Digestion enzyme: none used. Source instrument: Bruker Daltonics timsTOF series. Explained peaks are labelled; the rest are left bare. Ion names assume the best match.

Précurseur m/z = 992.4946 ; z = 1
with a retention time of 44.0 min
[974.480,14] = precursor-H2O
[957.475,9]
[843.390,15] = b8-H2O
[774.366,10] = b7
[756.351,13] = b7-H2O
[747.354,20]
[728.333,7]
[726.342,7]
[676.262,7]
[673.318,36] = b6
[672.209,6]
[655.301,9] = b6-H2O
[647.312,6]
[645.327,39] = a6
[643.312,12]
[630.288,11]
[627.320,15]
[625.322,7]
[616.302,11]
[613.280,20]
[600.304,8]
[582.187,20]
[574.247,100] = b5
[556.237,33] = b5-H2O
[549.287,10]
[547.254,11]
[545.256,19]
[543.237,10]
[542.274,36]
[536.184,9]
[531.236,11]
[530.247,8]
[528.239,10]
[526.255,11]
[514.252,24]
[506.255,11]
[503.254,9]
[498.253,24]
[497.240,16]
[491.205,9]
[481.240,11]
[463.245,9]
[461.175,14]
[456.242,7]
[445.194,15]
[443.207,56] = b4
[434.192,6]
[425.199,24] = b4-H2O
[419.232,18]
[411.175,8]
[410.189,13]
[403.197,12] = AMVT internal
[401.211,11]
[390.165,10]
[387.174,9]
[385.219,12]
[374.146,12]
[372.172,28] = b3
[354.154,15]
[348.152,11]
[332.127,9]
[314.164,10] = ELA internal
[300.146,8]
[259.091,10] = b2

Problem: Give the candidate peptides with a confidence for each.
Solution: EELAMVTSL 0.99

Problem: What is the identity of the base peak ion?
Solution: mz=574.247; ion=b5; description=the first 5 residues (EELAM), charge 1+

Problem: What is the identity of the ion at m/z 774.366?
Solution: The ion b7 gives the peak at m/z 774.366; it corresponds to the first 7 residues (EELAMVT), charge 1+.

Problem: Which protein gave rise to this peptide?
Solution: RAS guanyl-releasing protein 2 (RASGRP2, Q7LDG7), residues 342 to 350.